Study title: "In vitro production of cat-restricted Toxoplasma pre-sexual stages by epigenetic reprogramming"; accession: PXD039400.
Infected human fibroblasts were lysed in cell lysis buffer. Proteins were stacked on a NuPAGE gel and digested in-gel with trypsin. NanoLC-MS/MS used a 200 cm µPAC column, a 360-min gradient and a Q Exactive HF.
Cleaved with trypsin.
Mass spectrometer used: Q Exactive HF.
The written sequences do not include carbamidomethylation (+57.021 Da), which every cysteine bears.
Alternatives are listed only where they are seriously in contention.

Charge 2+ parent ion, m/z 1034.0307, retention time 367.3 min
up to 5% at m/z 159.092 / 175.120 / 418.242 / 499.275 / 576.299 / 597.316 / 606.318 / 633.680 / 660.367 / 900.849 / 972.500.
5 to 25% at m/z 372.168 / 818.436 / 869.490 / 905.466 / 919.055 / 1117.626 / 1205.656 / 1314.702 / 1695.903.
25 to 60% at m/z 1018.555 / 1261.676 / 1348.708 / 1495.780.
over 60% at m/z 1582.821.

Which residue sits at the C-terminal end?
That is arginine (R).

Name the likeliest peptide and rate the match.
  ANWISFSGSVLSSALEAATR, probability 99%

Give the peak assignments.
- 175.120: y(1)
- 418.242: y(4)
- 660.367: y(6)
- 818.436: y(8)
- 905.466: y(9)
- 1018.555: y(10)
- 1117.626: y(11)
- 1261.676: y(13)
- 1348.708: y(14)
- 1495.780: y(15)
- 1582.821: y(16)
- 1695.903: y(17)
- 372.168: b(3)
- 159.092: imm(W)

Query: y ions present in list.
y1, y4, y6, y8, y9, y10, y11, y13, y14, y15, y16 and y17.

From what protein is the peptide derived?
Putative transmembrane protein (BN1205_025070, B6KJD9, Toxoplasma gondii), residues 105 to 124.